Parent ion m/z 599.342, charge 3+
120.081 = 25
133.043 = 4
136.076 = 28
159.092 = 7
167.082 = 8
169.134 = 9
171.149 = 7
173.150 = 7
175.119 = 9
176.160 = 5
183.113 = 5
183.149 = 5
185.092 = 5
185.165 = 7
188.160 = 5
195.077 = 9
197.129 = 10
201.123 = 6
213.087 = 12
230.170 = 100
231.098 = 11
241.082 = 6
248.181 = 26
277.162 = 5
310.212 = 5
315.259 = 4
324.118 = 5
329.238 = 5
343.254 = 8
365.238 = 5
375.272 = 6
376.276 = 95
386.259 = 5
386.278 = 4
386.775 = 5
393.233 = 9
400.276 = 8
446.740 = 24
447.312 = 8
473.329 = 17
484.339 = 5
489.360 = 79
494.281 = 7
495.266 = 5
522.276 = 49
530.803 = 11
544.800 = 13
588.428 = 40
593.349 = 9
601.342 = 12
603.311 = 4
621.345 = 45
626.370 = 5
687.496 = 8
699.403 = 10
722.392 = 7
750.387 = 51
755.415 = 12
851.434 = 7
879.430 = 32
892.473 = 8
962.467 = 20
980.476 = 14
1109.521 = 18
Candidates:
1. (tmt)-YEVEETEVVIK(tmt)	0.99
Mods: a TMT 6/10/11-plex tag on the N-terminus and a TMT 6/10/11-plex tag on K11 | Calculated monoisotopic mass: 1795.0021 Da | Explained intensity: 63% | Bond coverage: 10 of 10 | Species: Mus musculus | Measured neutral mass: 1795.004 Da | Order taken from the database: none
Identified fragments: 136.076 (Imm-Y), 213.087 (internal ET-H2O), 230.170 (cleaved tag), 231.098 (internal ET), 365.238 (a1+), 376.276 (y1+), 393.233 (b1+), 489.360 (y2+), 494.281 (a2+), 522.276 (b2+), 588.428 (y3+), 621.345 (b3+), 687.496 (y4+), 722.392 (a4+), 750.387 (b4+), 851.434 (a5+), 879.430 (b5+), 962.467 (b6-H2O+), 980.476 (b6+), 1109.521 (b7+)

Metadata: Organism of origin: Mus musculus. The sample: material: liver. The proteins had been digested by trypsin. Acquired on Q Exactive HF.